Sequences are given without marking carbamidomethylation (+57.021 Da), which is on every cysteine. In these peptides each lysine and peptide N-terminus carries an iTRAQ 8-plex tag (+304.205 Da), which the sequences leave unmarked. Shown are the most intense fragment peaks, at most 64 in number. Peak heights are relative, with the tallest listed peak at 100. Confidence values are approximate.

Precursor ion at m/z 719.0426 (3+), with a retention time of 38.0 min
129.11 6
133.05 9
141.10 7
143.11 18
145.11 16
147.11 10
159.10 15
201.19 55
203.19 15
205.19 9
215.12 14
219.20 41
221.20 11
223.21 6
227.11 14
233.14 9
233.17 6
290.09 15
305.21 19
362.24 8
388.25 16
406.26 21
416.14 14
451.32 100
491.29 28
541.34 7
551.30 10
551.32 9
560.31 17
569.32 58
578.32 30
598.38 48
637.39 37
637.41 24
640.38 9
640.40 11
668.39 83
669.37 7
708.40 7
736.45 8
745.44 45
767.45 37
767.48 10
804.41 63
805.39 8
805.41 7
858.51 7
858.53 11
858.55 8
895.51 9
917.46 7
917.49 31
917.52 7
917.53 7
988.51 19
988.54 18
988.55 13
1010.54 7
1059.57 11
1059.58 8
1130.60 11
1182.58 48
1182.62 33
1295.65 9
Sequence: WSPELAAACEVWK
Match confidence: 99%
Elemental formula: C85[13C]14H151N23[15N]2O26S
Error: -15.5 ppm
Share of listed intensity explained: 28%
What each peak is: 451.32 y1, 804.41 b4, 917.49 b5, 578.32 b2, 491.29 b1, 637.41 y2, 305.21 tag ion, 988.54 b6, 560.31 b2-18, 1130.60 b8, 1059.58 b7, 805.41 b4 M+1

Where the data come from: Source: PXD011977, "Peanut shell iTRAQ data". The biological material was derived from Arachis hypogaea. Proteomic identification and quantitation of peanut shells under different treatment conditions. Samples were iTRAQ-labelled, pooled into two multiplexed sets, and each set was separated into high-pH reversed-phase fractions analysed by LC-MS/MS. Recorded for this sample: run type: fraction series; material: shell; extract: high-pH reversed-phase peptide fraction; itraq channels: mixed treatment conditions. enzyme=trypsin. Instrument used: TripleTOF 5600.